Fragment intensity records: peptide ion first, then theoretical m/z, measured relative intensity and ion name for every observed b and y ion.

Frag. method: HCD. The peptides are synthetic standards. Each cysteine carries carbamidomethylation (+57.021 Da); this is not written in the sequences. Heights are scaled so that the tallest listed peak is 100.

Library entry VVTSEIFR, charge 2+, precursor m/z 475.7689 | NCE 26
175.119 (2.1) [y1]  199.144 (24.8) [b2]
300.192 (2.9) [b3]  322.187 (1.6) [y2]
376.701 (3.2) [y6++]  426.235 (1.8) [y7++]
435.271 (3.7) [y3]  564.314 (5.3) [y4]
651.346 (13.8) [y5]  752.394 (100.0) [y6]
851.462 (8.3) [y7]

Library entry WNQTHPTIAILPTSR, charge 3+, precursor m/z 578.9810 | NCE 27
230.629 (16.5) [y4++]  287.171 (7.7) [y5++]
301.130 (4.3) [b2]  460.251 (100.0) [y4]
489.743 (2.7) [b8++]  525.262 (15.8) [b9++]
534.824 (9.4) [y10++]  581.804 (6.2) [b10++]
603.354 (3.0) [y11++]  667.295 (5.8) [b5]
686.420 (21.2) [y6]  717.907 (11.7) [y13++]
757.457 (12.6) [y7]  774.928 (32.9) [y14++]
870.541 (6.0) [y8]  1049.516 (11.0) [b9]
1068.641 (7.5) [y10]  1162.600 (11.0) [b10]
1275.684 (4.1) [b11]

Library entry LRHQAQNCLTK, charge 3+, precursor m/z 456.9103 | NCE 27
147.113 (36.9) [y1]  204.129 (10.6) [b3++]
248.160 (40.6) [y2]  268.159 (100.0) [b4++]
270.192 (16.1) [b2]  303.677 (67.7) [b5++]
361.245 (10.7) [y3]  367.706 (49.3) [b6++]
382.192 (6.4) [y6++]  407.251 (77.7) [b3]
417.711 (3.2) [y7++]  424.728 (33.3) [b7++]
481.740 (3.0) [y8++]  504.743 (67.6) [b8++]
521.275 (22.3) [y4]  535.310 (28.5) [b4]
550.269 (14.8) [y9++]  561.285 (22.5) [b9++]
606.347 (25.2) [b5]  611.809 (18.9) [b10++]
628.320 (17.2) [y10++]  635.318 (63.9) [y5]
734.406 (6.6) [b6]  763.377 (55.8) [y6]
834.414 (35.0) [y7]  848.449 (6.0) [b7]
962.472 (3.3) [y8]  1008.479 (2.3) [b8]

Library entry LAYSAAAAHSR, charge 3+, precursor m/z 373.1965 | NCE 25
175.119 (4.7) [y1]  185.128 (55.0) [b2]
200.109 (5.9) [y3++]  235.627 (5.8) [y4++]
262.151 (13.8) [y2]  271.146 (14.1) [y5++]
306.664 (34.6) [y6++]  342.183 (58.9) [y7++]
348.192 (1.2) [b3]  385.699 (100.0) [y8++]
399.210 (31.3) [y3]  435.224 (0.5) [b4]
467.230 (95.3) [y9++]  470.247 (57.5) [y4]
502.749 (41.6) [y10++]  506.261 (0.4) [b5]
541.284 (81.0) [y5]  577.298 (1.2) [b6]
612.321 (78.5) [y6]  648.335 (0.3) [b7]
683.358 (67.5) [y7]  770.390 (77.1) [y8]

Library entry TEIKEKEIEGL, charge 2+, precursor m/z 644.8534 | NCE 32
132.102 (19.9) [y1]  189.123 (27.1) [y2]
231.098 (100.0) [b2]  301.163 (1.2) [b5++]
318.166 (9.7) [y3]  344.182 (11.7) [b3]
429.732 (4.0) [b7++]  431.250 (2.9) [y4]
472.277 (18.7) [b4]  473.266 (13.6) [y8++]
486.274 (6.0) [b8++]  529.808 (33.5) [y9++]
550.795 (17.3) [b9++]  560.293 (1.6) [y5]
579.306 (10.7) [b10++]  594.330 (3.5) [y10++]
601.319 (12.5) [b5]  688.388 (14.7) [y6]
729.414 (6.5) [b6]  817.430 (29.6) [y7]
858.457 (16.3) [b7]  945.525 (46.9) [y8]
971.541 (18.0) [b8]  1058.609 (26.2) [y9]
1100.583 (9.3) [b9]  1157.605 (2.8) [b10]
1187.652 (1.1) [y10]

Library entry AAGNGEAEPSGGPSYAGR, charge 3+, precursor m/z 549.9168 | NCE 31
143.081 (32.3) [b2]  200.103 (6.2) [b3]
232.140 (7.7) [y2]  303.178 (19.9) [y3]
325.666 (6.7) [y6++]  426.204 (8.7) [y9++]
466.241 (12.8) [y4]  474.730 (100.0) [y10++]
553.273 (10.4) [y5]  650.326 (40.3) [y6]
700.290 (12.7) [b8]  707.347 (25.1) [y7]
764.369 (47.1) [y8]  851.401 (36.0) [y9]
948.453 (83.7) [y10]  1077.496 (6.4) [y11]
1148.533 (6.3) [y12]

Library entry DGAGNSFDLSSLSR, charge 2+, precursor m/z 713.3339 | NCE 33
173.056 (73.1) [b2]  175.119 (16.9) [y1]
244.093 (39.7) [b3]  262.151 (26.0) [y2]
301.114 (15.4) [b4]  375.235 (13.5) [y3]
415.157 (9.1) [b5]  462.267 (36.3) [y4]
462.743 (0.7) [y8++]  502.189 (7.7) [b6]
549.299 (85.0) [y5]  591.791 (0.5) [y11++]
627.310 (0.9) [y12++]  649.258 (1.5) [b7]
662.383 (77.3) [y6]  764.285 (1.5) [b8]
777.410 (100.0) [y7]  877.369 (0.8) [b9]
924.479 (76.7) [y8]  1011.511 (71.5) [y9]
1125.553 (23.3) [y10]  1182.575 (34.0) [y11]
1253.612 (1.3) [y12]

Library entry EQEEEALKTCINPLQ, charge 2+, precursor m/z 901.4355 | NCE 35
147.076 (100.0) [y1]  258.108 (33.5) [b2]
260.160 (47.0) [y2]  357.213 (75.6) [y3]
387.151 (16.4) [b3]  471.256 (10.1) [y4]
516.194 (8.5) [b4]  645.236 (8.6) [b5]
716.273 (18.3) [b6]  829.357 (10.8) [b7]
957.452 (1.6) [b8]  973.514 (8.3) [y8]
1058.500 (9.6) [b9]  1086.598 (2.8) [y9]
1157.635 (2.4) [y10]  1218.531 (6.2) [b10]
1445.658 (8.7) [b12]

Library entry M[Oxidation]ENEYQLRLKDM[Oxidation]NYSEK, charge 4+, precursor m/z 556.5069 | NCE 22
147.113 (6.2) [y1]  277.085 (17.0) [b2]
363.187 (4.7) [y3]  391.128 (3.3) [b3]
394.168 (0.8) [y6++]  433.884 (2.9) [y10+++]
451.682 (1.2) [y7++]  471.578 (14.5) [y11+++]
514.264 (26.9) [y12+++]  520.171 (3.5) [b4]
526.251 (1.8) [y4]  568.619 (44.8) [y13+++]
572.271 (2.3) [y9++]  611.633 (19.3) [y14+++]
640.294 (0.7) [y5]  649.647 (100.0) [y15+++]
650.322 (57.7) [y10++]  683.234 (0.7) [b5]
692.662 (24.9) [y16+++]  706.864 (0.7) [y11++]
852.425 (1.9) [y13++]

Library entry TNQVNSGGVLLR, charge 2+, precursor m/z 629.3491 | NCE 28
175.119 (17.1) [y1]  216.098 (20.4) [b2]
288.203 (9.7) [y2]  344.156 (38.2) [b3]
401.287 (8.7) [y3]  443.225 (14.0) [b4]
521.804 (3.7) [y10++]  557.377 (9.0) [y5]
614.398 (22.3) [y6]  701.430 (29.9) [y7]
815.473 (100.0) [y8]  914.542 (56.0) [y9]
1042.600 (22.5) [y10]

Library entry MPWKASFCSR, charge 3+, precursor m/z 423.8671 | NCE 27
175.119 (6.5) [y1]  211.594 (0.8) [y3++]
229.101 (1.3) [b2]  262.151 (4.7) [y2]
422.182 (17.4) [y3]  428.211 (19.8) [y7++]
521.250 (35.3) [y8++]  569.250 (10.1) [y4]
569.777 (100.0) [y9++]  656.282 (23.0) [y5]
727.319 (57.3) [y6]  855.414 (44.0) [y7]
1041.493 (6.2) [y8]

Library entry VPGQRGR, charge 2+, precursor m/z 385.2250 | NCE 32
175.119 (100.0) [y1]  197.128 (1.1) [b2]
232.140 (1.6) [y2]  287.164 (1.7) [y5++]
335.691 (79.0) [y6++]  573.322 (4.3) [y5]
670.374 (7.6) [y6]